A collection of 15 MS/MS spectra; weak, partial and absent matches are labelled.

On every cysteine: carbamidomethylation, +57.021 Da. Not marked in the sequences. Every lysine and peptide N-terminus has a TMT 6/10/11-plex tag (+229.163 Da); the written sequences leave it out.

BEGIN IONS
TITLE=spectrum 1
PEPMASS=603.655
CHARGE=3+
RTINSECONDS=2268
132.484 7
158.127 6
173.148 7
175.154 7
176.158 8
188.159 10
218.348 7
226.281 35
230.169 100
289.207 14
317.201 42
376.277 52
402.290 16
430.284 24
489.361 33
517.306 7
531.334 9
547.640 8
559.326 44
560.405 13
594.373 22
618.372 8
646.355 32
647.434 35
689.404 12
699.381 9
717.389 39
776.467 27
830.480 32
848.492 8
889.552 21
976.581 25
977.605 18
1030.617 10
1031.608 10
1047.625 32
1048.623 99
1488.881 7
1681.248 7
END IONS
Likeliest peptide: none found
Observed mass: 1807.943 Da

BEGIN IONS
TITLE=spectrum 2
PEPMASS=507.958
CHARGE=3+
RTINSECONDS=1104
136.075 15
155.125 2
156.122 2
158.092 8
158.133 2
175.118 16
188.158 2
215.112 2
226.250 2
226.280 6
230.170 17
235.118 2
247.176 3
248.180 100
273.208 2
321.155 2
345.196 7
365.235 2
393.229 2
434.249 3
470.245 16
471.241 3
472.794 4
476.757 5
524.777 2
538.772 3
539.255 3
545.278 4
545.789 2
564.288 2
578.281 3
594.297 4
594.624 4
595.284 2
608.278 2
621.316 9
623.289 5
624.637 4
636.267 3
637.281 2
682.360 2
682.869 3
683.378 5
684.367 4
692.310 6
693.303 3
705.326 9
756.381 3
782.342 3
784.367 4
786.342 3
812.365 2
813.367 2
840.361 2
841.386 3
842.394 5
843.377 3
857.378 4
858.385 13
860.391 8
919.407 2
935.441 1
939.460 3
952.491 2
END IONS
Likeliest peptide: KLEDSSTQR (tentative)
Observed mass: 1520.852 Da
Identified fragments:
- 175.118: y1
- 578.281: y5
- 693.303: y6
- 935.441: y8
- 472.794: b4++
- 158.092: y1-NH3
- 230.170: intact tag

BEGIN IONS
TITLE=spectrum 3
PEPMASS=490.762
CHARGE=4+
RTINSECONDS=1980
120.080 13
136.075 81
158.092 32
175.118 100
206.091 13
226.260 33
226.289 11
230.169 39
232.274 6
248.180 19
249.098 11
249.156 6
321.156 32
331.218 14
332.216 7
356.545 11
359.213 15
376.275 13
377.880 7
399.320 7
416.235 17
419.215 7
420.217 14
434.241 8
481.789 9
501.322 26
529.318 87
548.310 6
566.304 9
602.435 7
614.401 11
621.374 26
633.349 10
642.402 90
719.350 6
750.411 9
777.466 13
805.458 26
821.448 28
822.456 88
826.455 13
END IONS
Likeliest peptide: no reliable match
Observed mass: 1959.019 Da

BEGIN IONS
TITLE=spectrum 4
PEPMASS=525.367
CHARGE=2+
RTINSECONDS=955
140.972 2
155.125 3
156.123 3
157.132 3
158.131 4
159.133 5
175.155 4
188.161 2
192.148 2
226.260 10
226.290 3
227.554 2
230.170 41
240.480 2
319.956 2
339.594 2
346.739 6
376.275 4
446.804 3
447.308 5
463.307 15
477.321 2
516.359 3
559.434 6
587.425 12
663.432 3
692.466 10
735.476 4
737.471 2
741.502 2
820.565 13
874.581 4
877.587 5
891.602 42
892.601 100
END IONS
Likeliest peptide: no reliable match
Observed mass: 1048.719 Da

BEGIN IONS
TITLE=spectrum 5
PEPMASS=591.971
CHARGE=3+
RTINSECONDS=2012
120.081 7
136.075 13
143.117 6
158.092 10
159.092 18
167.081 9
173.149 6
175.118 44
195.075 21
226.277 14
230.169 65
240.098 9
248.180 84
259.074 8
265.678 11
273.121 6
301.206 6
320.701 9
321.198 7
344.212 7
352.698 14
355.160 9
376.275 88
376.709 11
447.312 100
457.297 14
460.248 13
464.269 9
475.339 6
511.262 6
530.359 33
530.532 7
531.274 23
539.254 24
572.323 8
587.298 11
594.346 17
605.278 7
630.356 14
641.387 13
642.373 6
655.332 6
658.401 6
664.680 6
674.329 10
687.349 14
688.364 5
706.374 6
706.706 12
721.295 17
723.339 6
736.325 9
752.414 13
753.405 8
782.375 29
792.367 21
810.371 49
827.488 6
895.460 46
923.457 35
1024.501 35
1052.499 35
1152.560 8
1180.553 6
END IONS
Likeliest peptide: no reliable match
Observed mass: 1772.891 Da

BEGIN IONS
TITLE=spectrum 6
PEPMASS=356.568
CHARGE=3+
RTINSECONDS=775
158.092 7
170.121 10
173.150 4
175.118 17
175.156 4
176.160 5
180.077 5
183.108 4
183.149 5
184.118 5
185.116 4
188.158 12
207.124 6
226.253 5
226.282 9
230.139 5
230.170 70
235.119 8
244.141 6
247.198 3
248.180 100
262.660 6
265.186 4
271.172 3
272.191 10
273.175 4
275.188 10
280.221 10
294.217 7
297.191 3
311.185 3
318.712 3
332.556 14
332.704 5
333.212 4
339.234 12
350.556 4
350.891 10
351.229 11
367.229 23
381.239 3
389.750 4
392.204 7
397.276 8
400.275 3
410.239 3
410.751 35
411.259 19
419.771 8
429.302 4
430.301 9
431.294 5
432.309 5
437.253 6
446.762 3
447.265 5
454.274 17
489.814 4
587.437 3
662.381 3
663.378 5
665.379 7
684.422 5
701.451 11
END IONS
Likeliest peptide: not identified
Observed mass: 1066.682 Da

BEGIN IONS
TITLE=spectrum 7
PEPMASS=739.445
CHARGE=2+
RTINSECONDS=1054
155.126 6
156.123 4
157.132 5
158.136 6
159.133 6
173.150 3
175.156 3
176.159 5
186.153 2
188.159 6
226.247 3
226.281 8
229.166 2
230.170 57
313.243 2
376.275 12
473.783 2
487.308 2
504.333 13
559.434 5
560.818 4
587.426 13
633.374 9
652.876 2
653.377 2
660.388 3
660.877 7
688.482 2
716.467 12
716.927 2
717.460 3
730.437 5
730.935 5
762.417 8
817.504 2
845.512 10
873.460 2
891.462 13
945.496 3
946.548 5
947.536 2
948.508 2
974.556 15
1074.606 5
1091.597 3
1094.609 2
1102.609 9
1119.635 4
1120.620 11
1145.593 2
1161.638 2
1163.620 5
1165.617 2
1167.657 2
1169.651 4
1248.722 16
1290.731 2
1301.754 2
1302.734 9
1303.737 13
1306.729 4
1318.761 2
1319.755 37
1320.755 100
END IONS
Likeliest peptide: no confident match
Observed mass: 1476.875 Da

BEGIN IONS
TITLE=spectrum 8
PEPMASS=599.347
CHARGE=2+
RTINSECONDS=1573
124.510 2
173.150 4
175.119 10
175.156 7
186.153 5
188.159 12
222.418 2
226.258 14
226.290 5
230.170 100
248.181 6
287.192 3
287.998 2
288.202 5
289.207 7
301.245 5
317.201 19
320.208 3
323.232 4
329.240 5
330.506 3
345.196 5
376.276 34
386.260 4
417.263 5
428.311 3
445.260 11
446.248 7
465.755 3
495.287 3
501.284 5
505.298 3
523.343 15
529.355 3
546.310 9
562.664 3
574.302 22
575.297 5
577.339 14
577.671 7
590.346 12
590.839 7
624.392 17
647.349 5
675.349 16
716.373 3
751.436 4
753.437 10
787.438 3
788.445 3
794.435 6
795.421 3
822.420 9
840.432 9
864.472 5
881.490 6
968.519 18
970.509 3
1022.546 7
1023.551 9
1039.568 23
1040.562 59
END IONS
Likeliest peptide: unassigned
Observed mass: 1196.679 Da

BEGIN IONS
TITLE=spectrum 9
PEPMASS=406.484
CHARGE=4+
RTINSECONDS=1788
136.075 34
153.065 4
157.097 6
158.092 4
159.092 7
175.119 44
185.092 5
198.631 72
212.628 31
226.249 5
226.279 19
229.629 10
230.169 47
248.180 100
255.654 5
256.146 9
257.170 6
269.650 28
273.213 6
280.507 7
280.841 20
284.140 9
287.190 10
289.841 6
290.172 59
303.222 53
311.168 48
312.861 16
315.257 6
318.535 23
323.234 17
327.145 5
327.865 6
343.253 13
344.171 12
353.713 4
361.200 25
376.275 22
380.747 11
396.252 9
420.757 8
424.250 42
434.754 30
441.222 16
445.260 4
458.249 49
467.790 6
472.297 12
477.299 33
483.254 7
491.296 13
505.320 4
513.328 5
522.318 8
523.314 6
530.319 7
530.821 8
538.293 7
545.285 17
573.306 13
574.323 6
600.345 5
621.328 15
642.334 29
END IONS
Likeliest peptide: unknown
Observed mass: 1621.907 Da

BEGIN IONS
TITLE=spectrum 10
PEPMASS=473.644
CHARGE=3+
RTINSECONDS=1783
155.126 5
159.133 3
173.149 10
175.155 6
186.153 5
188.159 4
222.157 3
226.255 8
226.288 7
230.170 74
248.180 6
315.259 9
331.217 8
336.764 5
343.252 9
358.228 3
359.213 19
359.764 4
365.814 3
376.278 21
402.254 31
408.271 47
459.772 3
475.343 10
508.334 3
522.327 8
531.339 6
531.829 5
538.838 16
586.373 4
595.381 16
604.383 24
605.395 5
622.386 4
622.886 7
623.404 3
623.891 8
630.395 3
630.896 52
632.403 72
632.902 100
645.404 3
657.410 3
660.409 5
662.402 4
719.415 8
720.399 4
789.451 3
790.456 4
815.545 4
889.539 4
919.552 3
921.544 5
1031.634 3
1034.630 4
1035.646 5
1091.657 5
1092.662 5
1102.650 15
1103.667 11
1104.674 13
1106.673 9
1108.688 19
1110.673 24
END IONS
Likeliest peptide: not identified
Observed mass: 1417.910 Da

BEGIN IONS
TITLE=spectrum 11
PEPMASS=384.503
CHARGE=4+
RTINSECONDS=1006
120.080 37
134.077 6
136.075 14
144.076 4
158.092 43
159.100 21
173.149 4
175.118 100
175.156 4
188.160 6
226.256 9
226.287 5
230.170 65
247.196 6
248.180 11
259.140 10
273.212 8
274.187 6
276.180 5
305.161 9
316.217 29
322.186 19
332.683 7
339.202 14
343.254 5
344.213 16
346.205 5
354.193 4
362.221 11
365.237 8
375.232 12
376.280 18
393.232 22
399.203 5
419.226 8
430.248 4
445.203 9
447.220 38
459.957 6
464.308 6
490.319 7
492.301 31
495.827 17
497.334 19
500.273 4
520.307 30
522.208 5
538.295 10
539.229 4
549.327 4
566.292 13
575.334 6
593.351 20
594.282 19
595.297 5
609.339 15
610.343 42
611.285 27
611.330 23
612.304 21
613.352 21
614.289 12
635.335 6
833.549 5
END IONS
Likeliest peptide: none found
Observed mass: 1533.983 Da

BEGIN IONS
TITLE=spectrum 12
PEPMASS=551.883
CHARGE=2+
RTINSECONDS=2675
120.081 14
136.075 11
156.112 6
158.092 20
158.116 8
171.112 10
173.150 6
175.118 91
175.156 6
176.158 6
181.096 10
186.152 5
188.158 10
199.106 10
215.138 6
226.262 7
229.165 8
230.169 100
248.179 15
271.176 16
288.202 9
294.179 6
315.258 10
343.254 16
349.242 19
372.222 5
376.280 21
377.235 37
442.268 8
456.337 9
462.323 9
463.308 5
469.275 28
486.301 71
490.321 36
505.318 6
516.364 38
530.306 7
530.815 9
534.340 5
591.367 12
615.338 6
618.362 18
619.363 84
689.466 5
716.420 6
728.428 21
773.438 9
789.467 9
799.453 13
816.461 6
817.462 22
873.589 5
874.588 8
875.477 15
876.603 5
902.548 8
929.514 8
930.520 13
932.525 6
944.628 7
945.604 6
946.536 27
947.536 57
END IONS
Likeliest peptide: none found
Observed mass: 1101.751 Da

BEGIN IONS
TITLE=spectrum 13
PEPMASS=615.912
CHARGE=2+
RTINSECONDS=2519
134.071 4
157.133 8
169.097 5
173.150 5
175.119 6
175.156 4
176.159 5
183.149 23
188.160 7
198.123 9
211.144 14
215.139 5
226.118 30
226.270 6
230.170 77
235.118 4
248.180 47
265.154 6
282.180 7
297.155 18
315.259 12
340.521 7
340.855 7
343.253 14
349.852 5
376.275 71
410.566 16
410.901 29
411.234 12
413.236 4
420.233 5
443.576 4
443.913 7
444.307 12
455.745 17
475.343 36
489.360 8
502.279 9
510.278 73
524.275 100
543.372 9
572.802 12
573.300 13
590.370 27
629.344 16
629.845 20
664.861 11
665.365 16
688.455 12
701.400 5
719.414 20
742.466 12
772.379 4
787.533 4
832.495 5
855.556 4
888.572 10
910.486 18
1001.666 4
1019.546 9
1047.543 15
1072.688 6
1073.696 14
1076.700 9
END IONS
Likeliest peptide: LTVAQIK (tentative)
Observed mass: 1229.809 Da
Identified fragments:
- 376.275: y1
- 489.360: y2
- 688.455: y4
- 787.533: y5
- 888.572: y6
- 343.253: b1
- 444.307: b2
- 543.372: b3
- 742.466: b5
- 855.556: b6
- 315.259: a1
- 230.170: intact tag

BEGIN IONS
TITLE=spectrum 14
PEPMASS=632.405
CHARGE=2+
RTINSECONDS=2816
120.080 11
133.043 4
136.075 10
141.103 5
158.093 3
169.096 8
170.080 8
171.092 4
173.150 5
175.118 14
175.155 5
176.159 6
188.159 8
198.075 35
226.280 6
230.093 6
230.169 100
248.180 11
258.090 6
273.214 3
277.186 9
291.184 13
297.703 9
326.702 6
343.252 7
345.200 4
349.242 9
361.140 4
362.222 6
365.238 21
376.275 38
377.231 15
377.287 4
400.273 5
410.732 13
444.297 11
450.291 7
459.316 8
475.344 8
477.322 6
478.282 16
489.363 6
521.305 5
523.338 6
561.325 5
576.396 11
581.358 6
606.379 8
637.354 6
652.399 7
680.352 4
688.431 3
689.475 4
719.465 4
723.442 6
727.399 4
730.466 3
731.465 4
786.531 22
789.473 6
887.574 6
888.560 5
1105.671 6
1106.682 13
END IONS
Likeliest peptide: no reliable match
Observed mass: 1262.795 Da

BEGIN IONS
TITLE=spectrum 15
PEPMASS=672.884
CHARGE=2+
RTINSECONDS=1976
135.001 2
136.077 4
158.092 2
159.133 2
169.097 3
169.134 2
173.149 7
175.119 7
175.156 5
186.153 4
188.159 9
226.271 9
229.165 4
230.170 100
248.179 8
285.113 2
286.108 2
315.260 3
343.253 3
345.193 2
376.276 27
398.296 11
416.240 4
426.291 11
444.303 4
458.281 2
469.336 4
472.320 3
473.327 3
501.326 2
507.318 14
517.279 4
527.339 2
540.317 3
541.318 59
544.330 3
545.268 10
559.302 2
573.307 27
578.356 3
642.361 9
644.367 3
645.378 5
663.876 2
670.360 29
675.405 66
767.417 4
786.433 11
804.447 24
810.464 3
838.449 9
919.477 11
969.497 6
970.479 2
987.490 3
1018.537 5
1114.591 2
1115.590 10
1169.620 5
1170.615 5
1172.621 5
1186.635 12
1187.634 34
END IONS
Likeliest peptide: not identified
Observed mass: 1343.753 Da

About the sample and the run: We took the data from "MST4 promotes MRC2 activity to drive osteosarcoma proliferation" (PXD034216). Species: Homo sapiens. The sample: strain: SaOS-2; material: osteosarcoma cells; tmt mix: MST4 overexpression and empty vector control, three replicates each. The digestion used trypsin. Fragment spectra were generated by HCD and measured on Orbitrap Fusion.